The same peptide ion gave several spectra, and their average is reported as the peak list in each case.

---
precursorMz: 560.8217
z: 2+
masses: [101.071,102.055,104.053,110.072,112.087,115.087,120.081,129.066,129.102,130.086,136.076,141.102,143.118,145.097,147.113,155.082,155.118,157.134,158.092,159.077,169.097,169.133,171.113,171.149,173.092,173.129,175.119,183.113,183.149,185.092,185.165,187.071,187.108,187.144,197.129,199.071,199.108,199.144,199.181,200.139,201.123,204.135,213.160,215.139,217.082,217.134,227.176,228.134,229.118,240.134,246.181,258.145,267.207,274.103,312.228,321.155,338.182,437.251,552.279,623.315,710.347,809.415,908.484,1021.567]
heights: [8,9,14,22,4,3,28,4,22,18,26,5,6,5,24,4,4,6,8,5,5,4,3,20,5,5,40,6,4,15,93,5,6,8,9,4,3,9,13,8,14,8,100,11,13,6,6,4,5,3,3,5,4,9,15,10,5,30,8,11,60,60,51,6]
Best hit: VLVVSADVYR
Chance of being right: 0.99
Alternatives: none close
Mods: none; Monoisotopic mass: 1119.6288 Da; Share of listed intensity explained: 63%; Species: Escherichia coli; Order not fixed by the main ion series: none
Matched peaks: b2 213.160, a2 185.165, y7 809.415, y6 710.347, y8 908.484, y1 175.119, y3 437.251, immonium Y 136.076, internal VV-28 171.149, b3 312.228, y5 623.315, y2-17 321.155, internal SAD 274.103, internal VV 199.144, y4 552.279, y1-17 158.092, internal VS 187.108, y9 1021.567, internal AD 187.071, y2 338.182, internal VSA 258.145, internal VS-18 169.097, internal SA 159.077, immonium R-17 112.087, internal VSA-18 240.134

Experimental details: Species of origin: Escherichia coli. Note that fragmentation was by HCD.